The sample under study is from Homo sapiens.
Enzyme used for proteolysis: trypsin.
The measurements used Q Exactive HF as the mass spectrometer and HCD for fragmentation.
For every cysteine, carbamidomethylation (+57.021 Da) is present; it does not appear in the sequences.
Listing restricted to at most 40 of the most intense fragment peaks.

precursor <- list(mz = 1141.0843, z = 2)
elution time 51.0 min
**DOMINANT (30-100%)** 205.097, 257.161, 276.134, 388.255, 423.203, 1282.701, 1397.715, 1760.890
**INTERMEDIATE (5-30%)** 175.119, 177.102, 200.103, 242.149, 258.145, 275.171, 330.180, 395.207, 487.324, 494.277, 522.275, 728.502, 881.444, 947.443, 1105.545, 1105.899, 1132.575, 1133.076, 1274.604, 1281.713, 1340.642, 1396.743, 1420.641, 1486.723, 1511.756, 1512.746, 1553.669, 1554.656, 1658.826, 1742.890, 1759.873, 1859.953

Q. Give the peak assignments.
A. 275.171 is y2+, 388.255 is y3+, 487.324 is y4+, 728.502 is y6+, 1281.713 is y11+, 1396.743 is y12+, 1511.756 is y13+, 1658.826 is y14+, 1759.873 is y15+, 205.097 is b2+, 276.134 is b3+, 423.203 is b4+, 522.275 is b5+, 257.161 is y2-H2O+, 258.145 is y2-NH3+, 177.102 is a2+, 395.207 is a4+, 494.277 is a5+, 242.149 is internal IQ, 1760.890 is y15+ iso1

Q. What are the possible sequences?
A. GFAFVTFDDHDSVDKIVIQK (99%)

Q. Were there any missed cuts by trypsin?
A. 1 skipped, after K15.

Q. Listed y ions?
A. y2, y3, y4, y6, y11, y12, y13, y14 and y15.